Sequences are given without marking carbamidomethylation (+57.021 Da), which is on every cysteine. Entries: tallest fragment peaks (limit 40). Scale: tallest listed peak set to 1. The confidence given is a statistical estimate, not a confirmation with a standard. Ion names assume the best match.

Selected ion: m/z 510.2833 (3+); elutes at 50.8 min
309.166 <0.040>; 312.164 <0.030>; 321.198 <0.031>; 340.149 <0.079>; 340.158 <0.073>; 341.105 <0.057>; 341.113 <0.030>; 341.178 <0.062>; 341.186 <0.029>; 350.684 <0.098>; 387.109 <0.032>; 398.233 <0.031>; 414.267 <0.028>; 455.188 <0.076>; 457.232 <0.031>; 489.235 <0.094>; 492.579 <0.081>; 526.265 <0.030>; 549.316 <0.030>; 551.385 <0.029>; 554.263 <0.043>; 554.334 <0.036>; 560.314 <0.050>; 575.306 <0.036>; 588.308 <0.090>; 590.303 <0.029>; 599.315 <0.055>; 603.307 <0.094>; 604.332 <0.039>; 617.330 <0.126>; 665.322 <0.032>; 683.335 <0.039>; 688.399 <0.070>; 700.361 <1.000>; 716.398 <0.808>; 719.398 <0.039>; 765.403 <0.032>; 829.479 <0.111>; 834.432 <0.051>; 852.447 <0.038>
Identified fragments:
ion	m/z
y5	603.307
y6	700.361
y6++	350.684
b5	617.330
b5++	309.166
b6	716.398
b7	829.479
y6-NH3	683.335
b5-H2O	599.315
a6	688.399
int PNQ	340.158
int PNQD	455.188
int PIYD	489.235
Matches:
- KPIYDVIPNQDVK | 90%
Mods: none
Elemental formula: C70H113N17O21
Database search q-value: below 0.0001
Taxon: Flavobacterium johnsoniae
Residues the ladder does not order: K1-D5, N9-K13

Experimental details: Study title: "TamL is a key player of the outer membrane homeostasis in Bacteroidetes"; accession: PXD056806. Species sampled: Flavobacterium johnsoniae. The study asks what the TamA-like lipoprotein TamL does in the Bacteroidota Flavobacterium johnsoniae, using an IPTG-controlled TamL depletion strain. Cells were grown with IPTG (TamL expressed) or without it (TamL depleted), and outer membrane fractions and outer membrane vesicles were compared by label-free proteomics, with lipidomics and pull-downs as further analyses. The sample: medium: CYE medium. Protease used: trypsin. What were the spectra measured on? timsTOF Pro.